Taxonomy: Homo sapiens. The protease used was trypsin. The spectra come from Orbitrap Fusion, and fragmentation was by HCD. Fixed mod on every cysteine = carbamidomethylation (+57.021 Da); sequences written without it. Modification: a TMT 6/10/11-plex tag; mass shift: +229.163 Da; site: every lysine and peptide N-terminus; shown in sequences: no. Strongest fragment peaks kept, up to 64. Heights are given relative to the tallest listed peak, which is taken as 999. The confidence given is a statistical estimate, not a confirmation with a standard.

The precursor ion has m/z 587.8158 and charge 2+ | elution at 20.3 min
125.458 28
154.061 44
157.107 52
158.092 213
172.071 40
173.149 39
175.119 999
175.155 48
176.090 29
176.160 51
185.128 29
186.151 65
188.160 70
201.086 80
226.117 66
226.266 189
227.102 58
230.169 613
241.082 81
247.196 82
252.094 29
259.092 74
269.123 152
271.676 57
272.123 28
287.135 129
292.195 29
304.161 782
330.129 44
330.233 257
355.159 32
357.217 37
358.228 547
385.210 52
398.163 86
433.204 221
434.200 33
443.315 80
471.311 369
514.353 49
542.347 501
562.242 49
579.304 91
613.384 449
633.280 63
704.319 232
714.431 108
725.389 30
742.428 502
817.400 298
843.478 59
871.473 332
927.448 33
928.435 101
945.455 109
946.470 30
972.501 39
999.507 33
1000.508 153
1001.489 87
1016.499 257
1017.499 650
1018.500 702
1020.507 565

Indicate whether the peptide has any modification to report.
None.

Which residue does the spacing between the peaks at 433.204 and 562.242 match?
Measured gap 129.038 versus residue mass 129.043: a match to glutamate (E).

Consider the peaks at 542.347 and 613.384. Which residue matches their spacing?
A residue mass of 71.037, that of alanine (A), matches the observed gap of 71.037.

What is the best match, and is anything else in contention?
QLAAEEER, probability 99%

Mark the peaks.
* 175.119 = y1
* 304.161 = y2
* 230.169 = cleaved tag
* 358.228 = b1
* 742.428 = b5
* 542.347 = b3
* 613.384 = b4
* 471.311 = b2
* 871.473 = b6
* 817.400 = y7
* 330.233 = a1
* 704.319 = y6
* 433.204 = y3
* 158.092 = y1-NH3
* 1000.508 = b7
* 287.135 = y2-NH3
* 714.431 = a5
* 579.304 = p-NH3++
* 241.082 = EE-H2O internal
* 201.086 = AE internal
* 443.315 = a2
* 259.092 = EE internal
* 633.280 = y5
* 843.478 = a6
* 157.107 = y1-H2O
* 514.353 = a3
* 562.242 = y4
* 330.129 = AEE internal
* 185.128 = LA internal
* 272.123 = AAE internal

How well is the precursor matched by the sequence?
The calculated value is m/z 587.8169, and the resulting error is -1.9 ppm.

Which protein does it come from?
Plectin (PLEC, Q15149), residues 2111 to 2118.

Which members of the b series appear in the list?
b1, b2, b3, b4, b5, b6 and b7.

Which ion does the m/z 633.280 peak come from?
Identity of m/z 633.280: y5 - the last 5 residues (AEEER), charge 1+.